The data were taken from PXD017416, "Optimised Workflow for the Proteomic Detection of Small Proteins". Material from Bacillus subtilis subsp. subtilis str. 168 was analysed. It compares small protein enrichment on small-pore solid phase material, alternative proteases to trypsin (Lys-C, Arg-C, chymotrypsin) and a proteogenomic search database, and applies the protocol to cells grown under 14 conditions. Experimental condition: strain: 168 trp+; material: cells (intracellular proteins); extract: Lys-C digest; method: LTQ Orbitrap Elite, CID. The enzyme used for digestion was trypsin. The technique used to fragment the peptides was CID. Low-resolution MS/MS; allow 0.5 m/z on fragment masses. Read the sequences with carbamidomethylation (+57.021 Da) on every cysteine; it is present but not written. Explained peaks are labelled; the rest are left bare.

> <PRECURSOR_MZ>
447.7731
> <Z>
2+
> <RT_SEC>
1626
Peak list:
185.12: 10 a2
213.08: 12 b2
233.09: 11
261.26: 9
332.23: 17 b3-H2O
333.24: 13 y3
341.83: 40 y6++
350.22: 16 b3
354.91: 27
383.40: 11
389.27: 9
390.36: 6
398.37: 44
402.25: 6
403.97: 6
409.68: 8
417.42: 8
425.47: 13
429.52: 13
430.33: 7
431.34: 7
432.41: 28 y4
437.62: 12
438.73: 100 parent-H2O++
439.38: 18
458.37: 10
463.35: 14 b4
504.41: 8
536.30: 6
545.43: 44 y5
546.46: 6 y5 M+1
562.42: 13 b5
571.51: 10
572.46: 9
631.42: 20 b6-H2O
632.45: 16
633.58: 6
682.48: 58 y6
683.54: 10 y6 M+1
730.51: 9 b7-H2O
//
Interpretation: (+26)-VSHLVSVK (confidence 0.55)
Precursor neutral mass: 893.532 Da